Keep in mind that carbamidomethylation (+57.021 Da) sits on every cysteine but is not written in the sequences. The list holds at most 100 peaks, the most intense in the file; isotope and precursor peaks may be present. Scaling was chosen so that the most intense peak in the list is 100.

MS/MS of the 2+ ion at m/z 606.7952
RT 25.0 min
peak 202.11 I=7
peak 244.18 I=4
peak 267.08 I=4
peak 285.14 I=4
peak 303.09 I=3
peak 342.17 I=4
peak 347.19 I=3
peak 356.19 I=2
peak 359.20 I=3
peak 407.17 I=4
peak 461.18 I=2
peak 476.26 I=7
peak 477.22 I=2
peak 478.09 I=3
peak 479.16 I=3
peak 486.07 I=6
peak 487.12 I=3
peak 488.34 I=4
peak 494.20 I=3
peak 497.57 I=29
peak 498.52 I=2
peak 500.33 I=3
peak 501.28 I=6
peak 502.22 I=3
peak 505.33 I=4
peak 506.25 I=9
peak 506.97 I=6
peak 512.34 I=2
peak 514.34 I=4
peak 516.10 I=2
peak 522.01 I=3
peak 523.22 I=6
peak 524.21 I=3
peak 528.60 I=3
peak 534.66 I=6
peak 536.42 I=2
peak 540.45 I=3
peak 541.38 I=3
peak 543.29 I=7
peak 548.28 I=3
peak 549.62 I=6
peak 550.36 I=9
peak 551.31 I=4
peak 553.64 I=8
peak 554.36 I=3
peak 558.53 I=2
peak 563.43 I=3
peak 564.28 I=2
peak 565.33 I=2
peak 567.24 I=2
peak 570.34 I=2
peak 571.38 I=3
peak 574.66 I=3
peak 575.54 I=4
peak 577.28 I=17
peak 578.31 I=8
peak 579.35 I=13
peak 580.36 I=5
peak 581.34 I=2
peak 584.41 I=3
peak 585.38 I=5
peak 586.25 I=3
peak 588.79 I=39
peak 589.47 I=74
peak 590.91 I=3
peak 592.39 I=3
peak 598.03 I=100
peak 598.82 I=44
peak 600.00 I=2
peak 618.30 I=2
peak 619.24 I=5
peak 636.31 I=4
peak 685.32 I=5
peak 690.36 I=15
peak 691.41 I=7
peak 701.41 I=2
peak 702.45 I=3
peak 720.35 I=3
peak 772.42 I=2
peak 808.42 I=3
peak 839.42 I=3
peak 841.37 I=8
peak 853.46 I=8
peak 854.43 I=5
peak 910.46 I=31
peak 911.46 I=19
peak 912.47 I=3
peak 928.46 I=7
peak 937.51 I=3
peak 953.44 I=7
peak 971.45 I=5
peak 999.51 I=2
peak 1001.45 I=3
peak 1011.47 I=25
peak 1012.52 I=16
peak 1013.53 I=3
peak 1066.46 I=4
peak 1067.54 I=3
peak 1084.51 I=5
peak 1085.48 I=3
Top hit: NSTGYLTEAEK
How sure: almost certain
Also possible: none
Formula: C51H81N13O21 | Mass error: +7.3 ppm | Explained intensity: 42% | Neutral mass: 1211.576 Da | Termini: one end was not made by the enzyme | Order taken from the database: N1-S2
Ions assigned: 598.03 -> p-H2O^2; 910.46 -> y8; 1011.47 -> y9; 911.46 -> y8 isotope; 577.28 -> y5; 1012.52 -> y9 isotope; 690.36 -> y6; 506.25 -> y9^2 or b5-NH3; 853.46 -> y7; 578.31 -> y5 isotope; 202.11 -> b2; 476.26 -> y4; 691.41 -> y6 isotope; 523.22 -> b5; 854.43 -> y7 isotope; 619.24 -> b6-NH3; 636.31 -> b6; 1066.46 -> b10; 285.14 -> b3-H2O; 342.17 -> b4-H2O; 347.19 -> y3; 303.09 -> b3; 720.35 -> b7-NH3; 937.51 -> b9; 524.21 -> b5 isotope; 1067.54 -> b10 isotope; 618.30 -> b6-H2O; 477.22 -> y4 isotope

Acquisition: Experimental condition: run type: standard; material: synthetic tryptic peptide pool. The mass spectrometer used was Orbitrap Fusion ETD, with CID as the fragmentation method. Fragment masses are of low resolution, good to about 0.5 m/z. The sample consists of synthetic peptides.